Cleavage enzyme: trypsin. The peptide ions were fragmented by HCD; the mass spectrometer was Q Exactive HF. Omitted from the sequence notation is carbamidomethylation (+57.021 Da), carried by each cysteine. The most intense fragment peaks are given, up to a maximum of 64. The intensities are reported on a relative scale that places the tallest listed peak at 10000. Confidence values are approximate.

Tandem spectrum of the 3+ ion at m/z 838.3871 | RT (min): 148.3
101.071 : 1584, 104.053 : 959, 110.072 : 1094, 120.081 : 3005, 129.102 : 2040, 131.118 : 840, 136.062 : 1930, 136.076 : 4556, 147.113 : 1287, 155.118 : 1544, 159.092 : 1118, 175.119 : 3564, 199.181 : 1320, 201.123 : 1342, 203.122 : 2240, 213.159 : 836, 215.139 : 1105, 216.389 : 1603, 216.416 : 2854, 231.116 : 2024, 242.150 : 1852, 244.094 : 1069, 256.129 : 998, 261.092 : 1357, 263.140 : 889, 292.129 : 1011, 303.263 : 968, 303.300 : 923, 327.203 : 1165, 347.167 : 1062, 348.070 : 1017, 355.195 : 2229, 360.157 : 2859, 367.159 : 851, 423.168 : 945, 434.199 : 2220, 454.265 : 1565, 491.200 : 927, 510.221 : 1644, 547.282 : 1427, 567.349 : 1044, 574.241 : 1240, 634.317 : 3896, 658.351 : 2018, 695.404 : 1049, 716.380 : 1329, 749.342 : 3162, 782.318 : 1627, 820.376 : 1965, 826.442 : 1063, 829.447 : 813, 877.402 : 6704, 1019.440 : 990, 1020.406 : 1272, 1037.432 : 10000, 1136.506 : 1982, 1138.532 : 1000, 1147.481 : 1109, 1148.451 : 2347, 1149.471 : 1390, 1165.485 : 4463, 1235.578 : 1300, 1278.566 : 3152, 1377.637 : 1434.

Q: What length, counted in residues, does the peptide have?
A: Residue count: 23.

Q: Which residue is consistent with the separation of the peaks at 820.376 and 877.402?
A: The two peaks differ by 57.026; this matches glycine (G), residue mass 57.021.

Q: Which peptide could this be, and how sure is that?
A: VMEMYQPSAVVLQCGADSLSGDR
Confidence: near certain
Competing matches: n/a

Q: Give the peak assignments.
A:
- 175.12: y1
- 347.17: y3
- 434.20: y4
- 547.28: y5
- 634.32: y6
- 749.34: y7
- 820.38: y8
- 877.40: y9
- 1165.49: y11
- 1278.57: y12
- 1377.64: y13
- 231.12: b2
- 360.16: b3
- 491.20: b4
- 782.32: b6
- 1037.43: b9
- 1136.51: b10
- 1235.58: b11
- 510.22: y10-H2O++
- 1147.48: y11-H2O
- 1148.45: y11-NH3
- 574.24: y11-H2O++
- 1019.44: b9-H2O
- 1020.41: b9-NH3
- 203.12: a2
- 201.12: SL internal
- 213.16: VL internal
- 242.15: LQ internal
- 244.09: GAD internal
- 256.13: PSA internal
- 261.09: ME internal
- 292.13: YQ internal
- 355.20: PSAV internal
- 423.17: MYQ internal
- 454.27: PSAVV internal
- 567.35: PSAVVL internal
- 101.07: imm(Q)
- 104.05: imm(M)
- 136.08: imm(Y)

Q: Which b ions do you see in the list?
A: b2, b3, b4, b6, b9, b10 and b11.